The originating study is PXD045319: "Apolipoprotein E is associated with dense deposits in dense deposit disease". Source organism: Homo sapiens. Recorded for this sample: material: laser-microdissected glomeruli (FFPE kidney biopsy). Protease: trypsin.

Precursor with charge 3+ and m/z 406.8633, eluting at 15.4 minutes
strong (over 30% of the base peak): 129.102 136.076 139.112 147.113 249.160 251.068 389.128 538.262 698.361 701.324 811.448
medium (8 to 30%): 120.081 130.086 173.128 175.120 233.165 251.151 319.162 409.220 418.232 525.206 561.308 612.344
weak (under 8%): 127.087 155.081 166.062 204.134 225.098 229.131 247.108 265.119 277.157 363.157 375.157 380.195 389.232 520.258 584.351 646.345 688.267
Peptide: HVATEYQENK
P(correct): 0.90
Elemental formula: C52H79N15O19; Theoretical neutral mass: 1217.5677 Da; Matched intensity: 40%; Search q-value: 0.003; Organism: Homo sapiens; Stretches of unproven order: H1-T4, Q7-N9
Peak annotations: 129.102 [y1-H2O], 130.086 [y1-NH3], 136.076 [immonium Y], 147.113 [y1], 409.220 [b4], 520.258 [b5-H2O], 538.262 [b5], 701.324 [b6]